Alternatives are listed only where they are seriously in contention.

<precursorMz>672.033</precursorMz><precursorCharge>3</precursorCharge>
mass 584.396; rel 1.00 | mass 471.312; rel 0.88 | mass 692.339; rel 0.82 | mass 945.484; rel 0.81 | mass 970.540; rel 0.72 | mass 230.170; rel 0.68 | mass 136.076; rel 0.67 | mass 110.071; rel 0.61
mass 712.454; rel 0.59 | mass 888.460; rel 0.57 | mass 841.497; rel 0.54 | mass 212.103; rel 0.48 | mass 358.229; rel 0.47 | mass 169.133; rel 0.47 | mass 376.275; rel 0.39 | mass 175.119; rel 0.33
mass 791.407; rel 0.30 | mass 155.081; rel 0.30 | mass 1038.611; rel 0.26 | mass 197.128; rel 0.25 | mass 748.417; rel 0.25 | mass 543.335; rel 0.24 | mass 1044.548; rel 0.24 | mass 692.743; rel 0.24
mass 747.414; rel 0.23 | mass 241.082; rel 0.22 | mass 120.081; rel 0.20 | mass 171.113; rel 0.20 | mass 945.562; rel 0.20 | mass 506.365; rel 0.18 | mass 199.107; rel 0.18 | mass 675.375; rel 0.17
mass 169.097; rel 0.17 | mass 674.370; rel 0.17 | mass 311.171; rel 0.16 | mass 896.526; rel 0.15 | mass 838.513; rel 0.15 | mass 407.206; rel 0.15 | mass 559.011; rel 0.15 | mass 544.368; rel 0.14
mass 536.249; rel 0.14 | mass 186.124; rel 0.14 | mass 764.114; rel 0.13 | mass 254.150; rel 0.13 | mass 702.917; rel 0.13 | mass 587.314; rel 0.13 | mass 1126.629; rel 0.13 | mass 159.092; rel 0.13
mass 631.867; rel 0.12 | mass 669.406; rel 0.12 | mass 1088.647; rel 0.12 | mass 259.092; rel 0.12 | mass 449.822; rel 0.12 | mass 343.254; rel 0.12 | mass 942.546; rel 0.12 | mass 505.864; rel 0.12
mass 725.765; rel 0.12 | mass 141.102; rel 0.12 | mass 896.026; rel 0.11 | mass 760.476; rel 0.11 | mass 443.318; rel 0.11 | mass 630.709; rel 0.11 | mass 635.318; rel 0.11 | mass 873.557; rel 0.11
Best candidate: (tmt)-QLLQEEVGPVGVETMR
Confidence in the match: secure
Other contenders: none
Modified residues: a TMT 6/10/11-plex tag on the N-terminus; Molecular formula: C84[13C]4H149N22[15N]O28S; Calculated mass: 2013.0768 Da; Explained intensity: 58%; Backbone bonds with an ion: 14 of 15; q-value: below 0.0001; Source protein: Probable D-lactate dehydrogenase, mitochondrial (Ldhd, Q7TNG8); Species: Mus musculus
Fragment annotation:
internal GP	155.081
internal PV-CO	169.133
y1	175.119
internal PV	197.128
tag ion	230.170
internal EE-H2O	241.082
internal VGP	254.150
internal EE	259.092
internal GPVG	311.171
b1	358.229
y3	407.206
a2	443.318
b2	471.312
y4	536.249
b3	584.396
y5	635.318
y6	692.339
b4	712.454
y7	791.407
b5	841.497
y8	888.460
a6	942.546
y9	945.484
b6	970.540
y10	1044.548
b8	1126.629

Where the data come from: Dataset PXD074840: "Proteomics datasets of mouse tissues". The sample derives from Mus musculus. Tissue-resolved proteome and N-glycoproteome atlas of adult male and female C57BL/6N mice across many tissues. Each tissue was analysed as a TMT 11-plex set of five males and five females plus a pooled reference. Sample conditions: strain: C57BL/6N; sex: male and female mixed in TMT set. Enzyme used for proteolysis: trypsin. MS instrument: Orbitrap Exploris 240 | fragmentation: HCD.